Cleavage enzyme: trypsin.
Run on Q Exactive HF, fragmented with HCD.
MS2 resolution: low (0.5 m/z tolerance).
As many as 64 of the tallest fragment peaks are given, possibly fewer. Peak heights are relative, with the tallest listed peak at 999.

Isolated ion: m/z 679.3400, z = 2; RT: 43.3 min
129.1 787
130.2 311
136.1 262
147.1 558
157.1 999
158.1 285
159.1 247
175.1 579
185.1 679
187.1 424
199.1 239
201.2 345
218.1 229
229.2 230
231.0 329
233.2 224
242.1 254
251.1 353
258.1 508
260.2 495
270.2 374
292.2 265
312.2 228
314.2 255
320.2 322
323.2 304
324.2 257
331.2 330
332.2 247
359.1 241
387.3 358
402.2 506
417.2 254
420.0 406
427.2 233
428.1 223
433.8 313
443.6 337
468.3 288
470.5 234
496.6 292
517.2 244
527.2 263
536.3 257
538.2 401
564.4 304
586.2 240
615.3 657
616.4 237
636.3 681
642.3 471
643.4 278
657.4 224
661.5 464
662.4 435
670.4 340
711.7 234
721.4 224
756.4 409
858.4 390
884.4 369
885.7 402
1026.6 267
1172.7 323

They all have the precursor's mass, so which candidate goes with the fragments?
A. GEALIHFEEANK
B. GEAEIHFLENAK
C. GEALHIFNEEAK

The answer is GEAEIHFLENAK, option B. Number of matched b and y ions: 6 for A, 10 for B and 5 for C.

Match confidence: 99%
Peak labels: y1-H2O 129.1, y1 147.1, b2 187.1, y2 218.1, b3 258.1, y3-H2O 314.2, y3 332.2, a4 359.1, b4 387.3, precursor-H2O²⁺ 670.4, y6 721.4, y7 858.4, b9 1026.6